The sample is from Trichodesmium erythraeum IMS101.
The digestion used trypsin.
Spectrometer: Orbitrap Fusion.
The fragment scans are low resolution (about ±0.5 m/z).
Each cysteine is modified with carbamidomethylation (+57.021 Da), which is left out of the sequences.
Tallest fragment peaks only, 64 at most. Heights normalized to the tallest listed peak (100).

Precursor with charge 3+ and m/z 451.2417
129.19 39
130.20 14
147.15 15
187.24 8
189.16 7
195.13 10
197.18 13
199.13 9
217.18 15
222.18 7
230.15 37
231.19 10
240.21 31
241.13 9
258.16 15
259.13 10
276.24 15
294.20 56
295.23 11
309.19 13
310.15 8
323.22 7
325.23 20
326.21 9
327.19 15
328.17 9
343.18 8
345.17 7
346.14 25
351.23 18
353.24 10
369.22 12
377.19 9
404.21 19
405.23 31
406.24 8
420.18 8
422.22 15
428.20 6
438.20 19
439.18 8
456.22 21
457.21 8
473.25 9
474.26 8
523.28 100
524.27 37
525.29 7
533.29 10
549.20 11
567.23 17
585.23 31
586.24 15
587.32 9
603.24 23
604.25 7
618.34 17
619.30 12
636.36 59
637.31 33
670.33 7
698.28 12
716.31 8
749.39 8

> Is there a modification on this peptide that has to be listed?
No, nothing to report.

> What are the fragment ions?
{"129.19": "y1-H2O", "147.15": "y1", "230.15": "a2", "258.16": "b2", "294.20": "y2", "327.19": "b3-H2O", "345.17": "b3", "404.21": "y3-H2O", "405.23": "y3-NH3", "422.22": "y3", "456.22": "b4-H2O", "523.28": "y4", "524.27": "y4 isotope", "585.23": "b5-H2O", "586.24": "b5-H2O isotope", "603.24": "b5", "604.25": "b5 isotope", "636.36": "y5", "716.31": "b6", "749.39": "y6"}

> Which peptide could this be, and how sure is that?
- EKSEEILTQFK (confidence 99%)

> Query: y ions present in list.
y1, y2, y3, y4, y5 and y6.

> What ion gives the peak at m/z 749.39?
What appears at m/z 749.39 is y6, namely the last 6 residues (ILTQFK), charge 1+.

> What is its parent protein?
Uncharacterized protein (Tery_2900, Q110K6), residues 168 to 178.

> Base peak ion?
m/z 523.28 is y4: the last 4 residues (TQFK), charge 1+.